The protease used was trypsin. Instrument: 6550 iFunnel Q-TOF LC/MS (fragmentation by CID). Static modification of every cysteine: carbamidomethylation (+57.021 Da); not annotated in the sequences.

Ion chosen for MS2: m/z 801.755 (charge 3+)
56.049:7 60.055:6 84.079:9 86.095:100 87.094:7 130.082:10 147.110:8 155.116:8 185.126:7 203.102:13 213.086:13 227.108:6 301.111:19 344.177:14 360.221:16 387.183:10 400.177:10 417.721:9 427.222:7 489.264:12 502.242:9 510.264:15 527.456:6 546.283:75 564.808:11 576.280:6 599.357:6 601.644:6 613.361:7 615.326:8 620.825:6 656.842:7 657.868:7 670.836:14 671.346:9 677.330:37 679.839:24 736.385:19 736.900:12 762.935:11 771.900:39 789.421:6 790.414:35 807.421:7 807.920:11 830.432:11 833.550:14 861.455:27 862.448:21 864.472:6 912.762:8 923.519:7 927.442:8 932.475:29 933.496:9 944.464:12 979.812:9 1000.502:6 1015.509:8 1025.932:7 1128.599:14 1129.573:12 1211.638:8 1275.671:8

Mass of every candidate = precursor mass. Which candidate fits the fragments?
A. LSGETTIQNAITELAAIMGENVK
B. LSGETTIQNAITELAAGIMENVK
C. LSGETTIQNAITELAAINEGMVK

A, that is, LSGETTIQNAITELAAIMGENVK. Number of matched b and y ions: 14 for A, 12 for B and 11 for C.

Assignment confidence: 99%
Labelled peaks: Imm-L/I = 86.095 | y5 = 546.283 | y6 = 677.330 | y7 = 790.414 | y9 = 932.475 | y8 = 861.455 | int. GEN = 301.111 | y3 = 360.221 | b11 = 1128.599 | int. TT = 203.102 | b9 = 944.464 | y4 = 489.264 | b8 = 830.432 | b4 = 387.183 | b12-H2O = 1211.638 | b10 = 1015.509 | y1 = 147.110 | y12 = 1275.671 | b9-NH3 = 927.442 | int. AI = 185.126 | y19-NH3++ = 1000.502